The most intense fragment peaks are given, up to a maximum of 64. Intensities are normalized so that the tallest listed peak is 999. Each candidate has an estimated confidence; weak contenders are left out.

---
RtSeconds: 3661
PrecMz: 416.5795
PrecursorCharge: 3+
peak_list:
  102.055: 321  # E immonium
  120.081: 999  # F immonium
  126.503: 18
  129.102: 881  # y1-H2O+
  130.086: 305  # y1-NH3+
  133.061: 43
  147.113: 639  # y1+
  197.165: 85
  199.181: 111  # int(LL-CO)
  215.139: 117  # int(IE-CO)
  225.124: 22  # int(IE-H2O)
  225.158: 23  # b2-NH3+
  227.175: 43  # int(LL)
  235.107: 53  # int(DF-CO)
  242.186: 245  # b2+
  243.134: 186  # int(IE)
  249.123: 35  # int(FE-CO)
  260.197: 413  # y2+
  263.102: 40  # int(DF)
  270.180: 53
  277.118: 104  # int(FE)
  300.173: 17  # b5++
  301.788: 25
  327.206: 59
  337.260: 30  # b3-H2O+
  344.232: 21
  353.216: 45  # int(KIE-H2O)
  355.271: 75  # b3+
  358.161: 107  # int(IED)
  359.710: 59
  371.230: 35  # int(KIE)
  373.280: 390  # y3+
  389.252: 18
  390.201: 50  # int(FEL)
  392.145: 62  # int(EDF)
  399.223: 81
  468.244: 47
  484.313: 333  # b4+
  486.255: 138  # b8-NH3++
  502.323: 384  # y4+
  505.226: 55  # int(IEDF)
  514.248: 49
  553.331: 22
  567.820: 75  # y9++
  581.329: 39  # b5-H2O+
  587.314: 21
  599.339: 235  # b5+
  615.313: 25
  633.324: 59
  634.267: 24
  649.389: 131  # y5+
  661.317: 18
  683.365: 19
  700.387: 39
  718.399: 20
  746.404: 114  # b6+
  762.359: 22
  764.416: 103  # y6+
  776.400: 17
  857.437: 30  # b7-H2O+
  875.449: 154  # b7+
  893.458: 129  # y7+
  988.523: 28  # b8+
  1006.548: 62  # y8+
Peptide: LKIEDFELLK, 99%
Mods: none; Calculated monoisotopic mass: 1246.7173 Da; Precursor error: -0.5 ppm; Intensity explained: 90%; Bonds covered: 9 of 9; Source protein: non-specific serine/threonine protein kinase (SMACR_00815, A0A8S8ZXH6); Neutral mass: 1246.717 Da; Order taken from the database: none

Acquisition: Organism: Sordaria macrospora. The enzyme used for digestion was trypsin.